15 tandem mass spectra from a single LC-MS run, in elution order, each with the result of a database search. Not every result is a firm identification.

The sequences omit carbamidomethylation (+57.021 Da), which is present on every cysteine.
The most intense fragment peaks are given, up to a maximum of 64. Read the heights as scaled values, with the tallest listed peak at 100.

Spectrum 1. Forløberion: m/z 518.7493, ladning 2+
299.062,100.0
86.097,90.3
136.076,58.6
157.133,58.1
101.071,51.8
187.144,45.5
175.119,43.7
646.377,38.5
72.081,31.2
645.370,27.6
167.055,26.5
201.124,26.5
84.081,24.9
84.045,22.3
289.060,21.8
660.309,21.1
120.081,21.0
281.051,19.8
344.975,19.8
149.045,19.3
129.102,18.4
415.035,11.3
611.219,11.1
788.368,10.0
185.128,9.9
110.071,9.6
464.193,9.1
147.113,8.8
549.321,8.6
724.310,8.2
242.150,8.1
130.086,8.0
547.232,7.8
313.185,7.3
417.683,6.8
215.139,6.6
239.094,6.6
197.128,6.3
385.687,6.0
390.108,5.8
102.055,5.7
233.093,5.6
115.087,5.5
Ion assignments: 86.097: Imm-L/I; 157.133: a2+; 101.071: Imm-Q; 175.119: y1+; 84.045: Imm-E-H2O; 660.309: y5-CH4SO+; 611.219: y4+; 788.368: y6-CH4SO+; 185.128: b2+; 464.193: y3+; 724.310: y5+; 547.232: y4-CH4SO+; 313.185: b3+; 417.683: y6-H2O++; 102.055: Imm-E
Proposed peptide: ALQIM[Oxidation]CER (99%)
Cleavages seen: 5 of 7 | From protein: Acyl-CoA dehydrogenase family member 11 (ACAD11, Q709F0) | Order not fixed by the main ion series: A1-L2, C6-E7

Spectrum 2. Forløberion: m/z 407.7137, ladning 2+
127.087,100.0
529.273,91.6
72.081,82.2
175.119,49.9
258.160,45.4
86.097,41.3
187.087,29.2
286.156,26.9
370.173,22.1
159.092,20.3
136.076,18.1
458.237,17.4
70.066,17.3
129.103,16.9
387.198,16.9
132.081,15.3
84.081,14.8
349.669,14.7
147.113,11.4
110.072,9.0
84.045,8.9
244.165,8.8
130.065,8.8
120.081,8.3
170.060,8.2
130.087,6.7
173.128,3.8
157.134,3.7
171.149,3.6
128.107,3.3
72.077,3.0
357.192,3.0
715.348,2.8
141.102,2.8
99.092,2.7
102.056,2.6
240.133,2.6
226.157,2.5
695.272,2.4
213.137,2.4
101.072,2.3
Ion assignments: 529.273: y5+; 72.081: Imm-V; 175.119: y1+; 258.160: a2+; 286.156: b2+; 370.173: y3-NH3+; 159.092: Imm-W; 458.237: y4+; 70.066: Imm-P; 387.198: y3+; 349.669: y6-NH3++; 357.192: b3+; 715.348: y6+; 240.133: internal AAP
Proposed peptide: VWAAPDR (99%)
Cleavages seen: 5 of 6 | From protein: Ubiquitin carboxyl-terminal hydrolase 19 (USP19, O94966) | Order not fixed by the main ion series: P5-D6

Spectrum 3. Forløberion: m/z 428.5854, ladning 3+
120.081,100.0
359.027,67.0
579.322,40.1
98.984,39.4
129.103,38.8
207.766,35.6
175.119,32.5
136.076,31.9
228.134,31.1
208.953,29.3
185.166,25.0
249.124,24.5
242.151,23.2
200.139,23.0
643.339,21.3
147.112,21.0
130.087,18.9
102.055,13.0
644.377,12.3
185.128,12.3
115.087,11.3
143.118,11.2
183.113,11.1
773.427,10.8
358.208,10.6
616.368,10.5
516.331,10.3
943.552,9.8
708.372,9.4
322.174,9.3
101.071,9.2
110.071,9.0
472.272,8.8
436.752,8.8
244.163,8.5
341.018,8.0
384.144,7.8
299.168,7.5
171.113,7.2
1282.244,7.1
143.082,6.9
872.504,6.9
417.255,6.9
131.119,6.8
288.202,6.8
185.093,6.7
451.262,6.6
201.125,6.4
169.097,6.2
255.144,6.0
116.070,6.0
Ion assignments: 175.119: y1+; 228.134: b2+; 200.139: a2+; 102.055: Imm-E; 644.377: y5+; 773.427: y6+; 516.331: y4+; 101.071: Imm-Q; 472.272: y8++; 436.752: y7++; 872.504: y7+; 417.255: y3+
Proposed peptide: LNIAVEQVNKR (99%)
Cleavages seen: 8 of 10 | From protein: Potassium-transporting ATPase alpha chain 2 (ATP12A, P54707) | Order not fixed by the main ion series: L1-N2, N9-K10

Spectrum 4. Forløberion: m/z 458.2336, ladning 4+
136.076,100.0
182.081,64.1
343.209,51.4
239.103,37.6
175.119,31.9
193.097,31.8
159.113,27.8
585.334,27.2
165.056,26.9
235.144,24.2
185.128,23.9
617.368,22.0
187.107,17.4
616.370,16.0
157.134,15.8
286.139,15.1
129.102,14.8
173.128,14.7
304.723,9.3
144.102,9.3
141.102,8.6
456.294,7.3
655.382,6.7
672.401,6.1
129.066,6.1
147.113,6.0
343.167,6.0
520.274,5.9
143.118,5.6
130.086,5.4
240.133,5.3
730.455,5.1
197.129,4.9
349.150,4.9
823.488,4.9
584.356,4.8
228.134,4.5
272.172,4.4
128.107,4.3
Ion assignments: 136.076: Imm-Y; 343.209: y3+; 175.119: y1+; 159.113: a2+; 187.107: b2+; 456.294: y4+; 655.382: y6+; 240.133: internal PAA; 823.488: y8+; 584.356: y5+
Proposed peptide: SVTDYAQQNPAAQIPAR (90%)
Cleavages seen: 7 of 16 | From protein: Isoform 6 of Unconventional myosin-VI (MYO6, Q9UM54-6) | Order not fixed by the main ion series: S1-V2, T3-N9, P10-A11, P15-A16

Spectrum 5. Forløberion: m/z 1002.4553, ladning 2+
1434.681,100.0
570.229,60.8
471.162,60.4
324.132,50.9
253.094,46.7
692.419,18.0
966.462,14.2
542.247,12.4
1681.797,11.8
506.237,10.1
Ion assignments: 1434.681: y12+; 570.229: b5+; 471.162: b4+; 324.132: b3+; 253.094: b2+; 966.462: y8+; 506.237: b5-CH4SO+
Proposed peptide: DHAM[Oxidation]VPLEEAAQEYQEK (90%)
Cleavages seen: 5 of 16 | From protein: E3 ubiquitin-protein ligase TRIM21 (TRIM21, P19474) | Order not fixed by the main ion series: D1-H2, P6-E9, A10-K17

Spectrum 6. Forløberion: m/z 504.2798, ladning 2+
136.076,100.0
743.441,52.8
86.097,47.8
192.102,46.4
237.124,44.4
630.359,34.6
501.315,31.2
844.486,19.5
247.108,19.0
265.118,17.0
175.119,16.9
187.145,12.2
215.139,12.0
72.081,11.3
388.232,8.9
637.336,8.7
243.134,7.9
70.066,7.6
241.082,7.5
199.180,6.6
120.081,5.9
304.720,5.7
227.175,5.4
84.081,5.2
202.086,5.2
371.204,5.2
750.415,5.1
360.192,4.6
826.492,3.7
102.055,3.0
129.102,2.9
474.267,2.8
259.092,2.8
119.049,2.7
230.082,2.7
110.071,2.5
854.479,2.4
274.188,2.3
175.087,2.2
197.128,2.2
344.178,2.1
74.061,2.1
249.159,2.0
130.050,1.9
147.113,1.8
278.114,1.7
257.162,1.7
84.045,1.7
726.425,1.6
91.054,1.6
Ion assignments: 136.076: Imm-Y; 743.441: y6+; 86.097: Imm-L/I; 237.124: a2+; 630.359: y5+; 501.315: y4+; 844.486: y7+; 247.108: b2-H2O+; 265.118: b2+; 175.119: y1+; 187.145: internal TL-CO; 215.139: internal TL; 72.081: Imm-V; 388.232: y3+; 243.134: internal LE; 371.204: y3-NH3+; 360.192: b3-H2O+; 102.055: Imm-E; 274.188: y2+; 197.128: internal TL-H2O; 74.061: Imm-T; 257.162: y2-NH3+; 84.045: Imm-E-H2O
Proposed peptide: YTLEINVR (99%)
Cleavages seen: 7 of 7 | From protein: Polyunsaturated fatty acid lipoxygenase ALOX15 (ALOX15, P16050) | Order not fixed by the main ion series: none

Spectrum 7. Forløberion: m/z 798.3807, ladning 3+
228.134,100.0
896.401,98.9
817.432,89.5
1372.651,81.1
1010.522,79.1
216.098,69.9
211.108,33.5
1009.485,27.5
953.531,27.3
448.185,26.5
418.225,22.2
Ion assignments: 228.134: b2+; 896.401: y8+; 1372.651: y12+; 216.098: internal QS; 211.108: b2-NH3+; 1009.485: y9+
Proposed peptide: VQSSGSFINTPHELPTYGDSEK (60%)

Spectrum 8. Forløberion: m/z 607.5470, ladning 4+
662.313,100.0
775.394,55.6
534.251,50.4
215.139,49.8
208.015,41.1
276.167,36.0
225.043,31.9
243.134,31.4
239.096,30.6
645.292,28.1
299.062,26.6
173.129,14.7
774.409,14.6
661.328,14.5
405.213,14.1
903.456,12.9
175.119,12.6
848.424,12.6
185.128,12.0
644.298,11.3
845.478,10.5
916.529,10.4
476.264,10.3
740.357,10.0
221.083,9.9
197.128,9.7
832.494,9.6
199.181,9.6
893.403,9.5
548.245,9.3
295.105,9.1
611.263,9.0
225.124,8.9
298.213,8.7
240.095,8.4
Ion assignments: 662.313: y5+; 775.394: y6+; 534.251: y4+; 215.139: a2+; 276.167: y2+; 243.134: b2+; 405.213: y3+; 175.119: y1+; 644.298: y5-H2O+; 225.124: b2-H2O+
Proposed peptide: ELSSTEAQLHDAQELLQEETR (90%)
Cleavages seen: 7 of 20 | From protein: Myosin-14 (MYH14, Q7Z406) | Order not fixed by the main ion series: E1-L2, S3-L15

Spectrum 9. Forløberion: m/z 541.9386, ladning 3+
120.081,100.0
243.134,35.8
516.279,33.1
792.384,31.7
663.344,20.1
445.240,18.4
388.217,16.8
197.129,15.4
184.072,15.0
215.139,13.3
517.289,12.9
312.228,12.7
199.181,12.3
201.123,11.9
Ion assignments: 120.081: Imm-F; 243.134: b2+; 516.279: y6+; 792.384: y8+; 663.344: y7+; 445.240: y5+; 388.217: y4+; 215.139: a2+
Proposed peptide: ELFSNLQEFAGPSGK (90%)
Cleavages seen: 6 of 14 | From protein: Thiol S-methyltransferase TMT1A (TMT1A, Q9H8H3) | Order not fixed by the main ion series: E1-L2, F3-Q7, P12-K15

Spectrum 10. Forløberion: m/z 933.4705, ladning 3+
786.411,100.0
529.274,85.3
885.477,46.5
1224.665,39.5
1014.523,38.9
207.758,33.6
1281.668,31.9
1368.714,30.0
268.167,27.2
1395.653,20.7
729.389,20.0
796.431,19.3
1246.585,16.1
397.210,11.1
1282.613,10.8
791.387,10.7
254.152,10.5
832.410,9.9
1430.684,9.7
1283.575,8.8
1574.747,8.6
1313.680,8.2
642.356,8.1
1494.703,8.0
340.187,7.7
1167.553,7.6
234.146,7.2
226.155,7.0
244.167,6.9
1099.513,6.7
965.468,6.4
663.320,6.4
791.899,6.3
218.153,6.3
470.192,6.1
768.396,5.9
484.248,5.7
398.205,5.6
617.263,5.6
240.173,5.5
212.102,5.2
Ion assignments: 786.411: y8+; 529.274: y5+; 885.477: y9+; 1224.665: y12+; 1014.523: y10+; 1281.668: y13+; 1368.714: y14+; 268.167: internal GPI; 729.389: y7+; 796.431: b9+; 1246.585: b13+; 397.210: internal GPIE; 254.152: b3+; 1430.684: b15+; 1574.747: b17+; 1313.680: y27-H2O++; 642.356: y6+; 340.187: internal PIE; 226.155: a3+; 1099.513: b12+; 768.396: y8-H2O+
Proposed peptide: GPVPSTSGISSEM[Oxidation]LASGPIEVGSLPAGER (90%)
Cleavages seen: 13 of 28 | From protein: Ubiquitin carboxyl-terminal hydrolase 19 (USP19, O94966) | Order not fixed by the main ion series: G1-V3, P4-I9, S10-E12, L14-A15, P18-I19, P25-R29

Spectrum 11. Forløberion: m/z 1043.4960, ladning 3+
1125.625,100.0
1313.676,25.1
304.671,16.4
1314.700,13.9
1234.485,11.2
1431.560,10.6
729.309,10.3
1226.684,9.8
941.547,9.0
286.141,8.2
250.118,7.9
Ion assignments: 1125.625: y11+; 1431.560: b14+; 729.309: b7+; 1226.684: y12+; 941.547: y9+; 286.141: internal TPS
Proposed peptide: DPSSNDINGGM[Oxidation]EPTPSTVSTPSPSADLLGLR (60%)

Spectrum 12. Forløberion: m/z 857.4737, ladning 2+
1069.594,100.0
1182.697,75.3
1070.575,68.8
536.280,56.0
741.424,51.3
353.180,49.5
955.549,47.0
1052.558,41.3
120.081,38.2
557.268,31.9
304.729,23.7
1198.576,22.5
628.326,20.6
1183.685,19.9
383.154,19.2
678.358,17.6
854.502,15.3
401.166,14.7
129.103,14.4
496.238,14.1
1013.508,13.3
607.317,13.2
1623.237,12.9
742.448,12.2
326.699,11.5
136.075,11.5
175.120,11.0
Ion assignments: 1069.594: y9+; 1182.697: y10+; 741.424: y6+; 955.549: y8+; 1052.558: y9-NH3+; 854.502: y7+; 401.166: b4-H2O+; 175.120: y1+
Proposed peptide: ETSTLINTILEVQPR (90%)
Cleavages seen: 6 of 14 | From protein: Dynein axonemal heavy chain 6 (DNAH6, Q9C0G6) | Order not fixed by the main ion series: E1-L5, L10-P14

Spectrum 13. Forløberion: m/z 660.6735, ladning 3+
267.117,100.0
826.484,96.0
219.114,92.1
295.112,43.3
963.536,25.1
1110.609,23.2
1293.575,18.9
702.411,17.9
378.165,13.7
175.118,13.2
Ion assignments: 267.117: a2+; 826.484: y8+; 295.112: b2+; 963.536: y9+; 1110.609: y10+; 378.165: internal VYD; 175.118: y1+
Proposed peptide: YMVYDVVFHPDALALAR (90%)
Cleavages seen: 5 of 16 | From protein: Protein kintoun (DNAAF2, Q9NVR5) | Order not fixed by the main ion series: Y1-M2, V3-V7, P10-A16

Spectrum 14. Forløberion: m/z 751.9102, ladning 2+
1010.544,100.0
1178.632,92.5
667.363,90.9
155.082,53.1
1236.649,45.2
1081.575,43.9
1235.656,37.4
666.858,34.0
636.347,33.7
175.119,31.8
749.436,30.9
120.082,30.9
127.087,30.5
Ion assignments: 1010.544: y9+; 1178.632: y11+; 155.082: internal GP; 1236.649: y12+ isotope; 1081.575: y10+; 1235.656: y12+; 666.858: y13++; 636.347: y5+; 175.119: y1+; 749.436: y6+; 120.082: Imm-F; 127.087: internal GP-CO
Proposed peptide: LGPGPAGGFLSNLFR (99%)
Cleavages seen: 8 of 14 | From protein: BICD family-like cargo adapter 2 (BICDL2, A1A5D9) | Order not fixed by the main ion series: L1-G2, G7-F9, S11-F14

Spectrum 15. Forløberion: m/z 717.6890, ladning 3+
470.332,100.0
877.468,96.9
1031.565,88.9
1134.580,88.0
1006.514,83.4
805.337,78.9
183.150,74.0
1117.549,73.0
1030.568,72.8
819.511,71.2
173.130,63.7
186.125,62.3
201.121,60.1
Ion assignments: 470.332: y4+; 877.468: y7+; 1134.580: y9+; 1006.514: y8+; 805.337: b7+; 1117.549: y9-NH3+; 186.125: a2+
Proposed peptide: NVDM[Oxidation]LSELVQEYDEPILK (90%)
Cleavages seen: 5 of 17 | From protein: Nucleosome assembly protein 1-like 4 (NAP1L4, Q99733) | Order not fixed by the main ion series: N1-E7, L8-V9, Y12-E14, P15-K18

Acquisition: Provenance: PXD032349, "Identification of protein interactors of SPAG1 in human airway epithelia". Taxon: Homo sapiens. Protease for the digest: trypsin. Fragment spectra were generated by HCD and measured on Q Exactive HF.